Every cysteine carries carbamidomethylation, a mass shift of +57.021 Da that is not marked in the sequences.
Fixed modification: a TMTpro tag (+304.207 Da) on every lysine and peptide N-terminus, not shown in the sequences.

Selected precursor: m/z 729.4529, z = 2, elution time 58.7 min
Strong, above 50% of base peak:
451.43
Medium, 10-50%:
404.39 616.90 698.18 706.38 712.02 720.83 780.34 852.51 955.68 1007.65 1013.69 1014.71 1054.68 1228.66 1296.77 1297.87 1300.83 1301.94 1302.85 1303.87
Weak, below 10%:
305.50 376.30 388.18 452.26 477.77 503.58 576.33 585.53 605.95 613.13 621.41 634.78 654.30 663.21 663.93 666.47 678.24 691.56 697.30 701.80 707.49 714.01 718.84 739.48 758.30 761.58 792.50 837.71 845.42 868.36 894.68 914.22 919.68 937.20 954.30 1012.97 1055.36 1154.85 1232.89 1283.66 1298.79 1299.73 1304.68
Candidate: VVYNGGIK
How sure: 99%
Runners-up: none close
Chemical formula: C55[13C]14H114N12[15N]4O17
Theoretical neutral mass: 1456.8899 Da
Matched intensity: 35%
Cleavages seen: 6 of 7
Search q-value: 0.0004
Precursor neutral mass: 1456.891 Da
Residues whose order the peaks leave open: N4-G5
Peak assignments: 376.30: a1 | 404.39: b1 | 451.43: y1 | 452.26: y1 isotope | 621.41: y3 | 666.47: b3 | 720.83: precursor-H2O(2+) | 792.50: y5 | 894.68: b6 | 955.68: y6 | 1007.65: b7 | 1054.68: y7

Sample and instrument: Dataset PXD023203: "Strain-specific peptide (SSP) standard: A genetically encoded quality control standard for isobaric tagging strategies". The sample derives from Mus musculus. The sample: material: liver; mixed channels: liver from 8 mouse strains (129S1/SvImJ, A/J, C57BL/6J, CAST/EiJ, NOD/ShiLtJ, NZO/HlLtJ, PWK/PhJ, WSB/EiJ). Peptides were generated by digestion with trypsin. Setup: Orbitrap Eclipse, CID. Fragment masses are of low resolution, good to about 0.5 m/z.